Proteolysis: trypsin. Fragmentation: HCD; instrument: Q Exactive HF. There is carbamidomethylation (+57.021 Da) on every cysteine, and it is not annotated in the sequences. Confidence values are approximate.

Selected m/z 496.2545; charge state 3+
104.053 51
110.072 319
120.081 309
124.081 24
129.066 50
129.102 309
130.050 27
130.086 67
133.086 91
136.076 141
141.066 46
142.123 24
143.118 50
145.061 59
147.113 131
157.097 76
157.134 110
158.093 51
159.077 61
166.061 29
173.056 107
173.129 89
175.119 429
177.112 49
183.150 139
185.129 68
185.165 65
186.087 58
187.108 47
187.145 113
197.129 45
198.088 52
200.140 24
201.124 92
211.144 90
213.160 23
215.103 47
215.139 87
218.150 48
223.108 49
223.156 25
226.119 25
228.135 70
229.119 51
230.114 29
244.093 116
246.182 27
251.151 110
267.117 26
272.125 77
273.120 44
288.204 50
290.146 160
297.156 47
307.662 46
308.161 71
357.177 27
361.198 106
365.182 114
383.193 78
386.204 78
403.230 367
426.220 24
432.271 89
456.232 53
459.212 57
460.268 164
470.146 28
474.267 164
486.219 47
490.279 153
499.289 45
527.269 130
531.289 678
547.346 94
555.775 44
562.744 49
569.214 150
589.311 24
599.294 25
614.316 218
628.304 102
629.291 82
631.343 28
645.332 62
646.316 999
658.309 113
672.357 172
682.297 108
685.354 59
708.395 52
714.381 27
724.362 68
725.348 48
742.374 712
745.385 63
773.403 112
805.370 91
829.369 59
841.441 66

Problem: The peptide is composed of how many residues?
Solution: A total of 14 residues.

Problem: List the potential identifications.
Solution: KQEIDAGVDGALN(+0.98)R 0.99

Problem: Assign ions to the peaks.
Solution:
* 120.081 = b2-H2O^2
* 129.066 = internal AG
* 129.102 = internal GV-CO
* 145.061 = internal DG-CO
* 157.097 = internal GV
* 157.134 = internal AL-CO
* 158.093 = y1-NH3
* 173.056 = internal DG
* 175.119 = y1
* 185.129 = internal AL
* 187.108 = internal VD-CO
* 201.124 = internal ID-CO
* 215.103 = internal VD
* 228.135 = internal AGV
* 229.119 = internal ID
* 244.093 = internal DAG
* 272.125 = internal GVD
* 273.120 = y2-NH3
* 290.146 = y2
* 307.662 = b5^2
* 357.177 = internal IDAG
* 386.204 = b3
* 403.230 = y3
* 474.267 = y4
* 486.219 = internal QEID
* 499.289 = b4
* 531.289 = y5
* 614.316 = b5
* 628.304 = y6-H2O
* 629.291 = y6-NH3
* 646.316 = y6
* 685.354 = b6
* 714.381 = a7
* 724.362 = b7-H2O
* 725.348 = b7-NH3
* 742.374 = b7
* 745.385 = y7
* 841.441 = b8

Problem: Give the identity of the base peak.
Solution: The peak at m/z 646.316 is y6: the last 6 residues (DGALNR), charge 1+.